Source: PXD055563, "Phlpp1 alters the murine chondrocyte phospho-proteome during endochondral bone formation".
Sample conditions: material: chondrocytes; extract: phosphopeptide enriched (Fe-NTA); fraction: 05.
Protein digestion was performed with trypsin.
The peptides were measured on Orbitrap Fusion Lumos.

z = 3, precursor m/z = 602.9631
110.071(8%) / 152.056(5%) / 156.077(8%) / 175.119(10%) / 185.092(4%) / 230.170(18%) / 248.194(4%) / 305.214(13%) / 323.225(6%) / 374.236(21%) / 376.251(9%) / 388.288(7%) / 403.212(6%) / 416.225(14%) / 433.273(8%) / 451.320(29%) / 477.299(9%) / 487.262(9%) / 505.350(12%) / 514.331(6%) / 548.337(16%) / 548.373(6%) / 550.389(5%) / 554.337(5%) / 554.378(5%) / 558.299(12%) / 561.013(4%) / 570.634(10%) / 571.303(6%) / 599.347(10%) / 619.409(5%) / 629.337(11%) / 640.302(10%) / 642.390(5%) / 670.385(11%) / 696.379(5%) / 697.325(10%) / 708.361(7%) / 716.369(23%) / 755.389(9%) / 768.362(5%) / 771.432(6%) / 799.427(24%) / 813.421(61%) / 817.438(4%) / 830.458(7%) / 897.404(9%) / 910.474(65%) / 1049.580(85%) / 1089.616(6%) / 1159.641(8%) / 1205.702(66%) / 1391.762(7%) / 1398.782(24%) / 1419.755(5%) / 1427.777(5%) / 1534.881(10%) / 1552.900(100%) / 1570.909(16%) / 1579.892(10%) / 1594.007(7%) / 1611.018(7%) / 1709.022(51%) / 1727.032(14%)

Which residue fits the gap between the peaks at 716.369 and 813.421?
The gap equals 97.052 and corresponds to proline (P), which has a residue mass of 97.053.

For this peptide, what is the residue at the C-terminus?
Arginine (R)

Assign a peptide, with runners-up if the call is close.
(+304.21)-S(+79.97)PAGAEPPSAAAPSGR [confident]

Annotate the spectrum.
y(10) 910.474, y(9) 813.421, b(6)-H3PO4 799.427, y(8) 716.369, y(4) 416.225, tag ion 305.214, y(6) 558.299, y(7) 629.337, b(5)-H3PO4 670.385, b(4) 697.325, b(3) 640.302, y(1) 175.119, b(4)-H3PO4 599.347, y(5) 487.262, b(6) 897.404, b(5) 768.362

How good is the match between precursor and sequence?
That is an error of +2.3 ppm, since the calculated m/z is 602.9617.

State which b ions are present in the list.
b3, b4, b5 and b6.